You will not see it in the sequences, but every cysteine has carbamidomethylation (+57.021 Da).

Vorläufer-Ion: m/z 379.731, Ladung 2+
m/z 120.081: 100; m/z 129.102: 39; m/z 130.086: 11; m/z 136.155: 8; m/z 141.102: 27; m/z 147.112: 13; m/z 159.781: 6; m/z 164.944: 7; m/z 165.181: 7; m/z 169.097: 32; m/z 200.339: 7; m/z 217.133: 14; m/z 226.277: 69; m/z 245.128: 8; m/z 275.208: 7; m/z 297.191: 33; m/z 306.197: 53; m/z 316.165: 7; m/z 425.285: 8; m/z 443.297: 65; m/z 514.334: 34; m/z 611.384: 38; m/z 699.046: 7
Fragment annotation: 120.081 = immonium F | 129.102 = y1-H2O | 130.086 = y1-NH3 | 141.102 = int. PA-CO | 147.112 = y1 | 169.097 = int. PA | 217.133 = a2 | 245.128 = b2 | 275.208 = y2 | 297.191 = int. PAK | 306.197 = y6++ | 316.165 = b3 | 425.285 = y4-H2O | 443.297 = y4 | 514.334 = y5 | 611.384 = y6
Best candidate: FPAPAKK (prob. 99%)
Mods: none
Elemental formula: C37H59N9O8
Bonds covered: 5 of 6
Species: Chlamydomonas reinhardtii
Residues the ladder does not order: P4-A5

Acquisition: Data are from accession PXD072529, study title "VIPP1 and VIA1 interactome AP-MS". The study covers Synechocystis sp. PCC 6803 and Chlamydomonas reinhardtii. Experimental condition: extract: co-immunoprecipitation eluate, in-gel trypsin digest. Peptides were produced with trypsin as the protease. Fragmentation: HCD.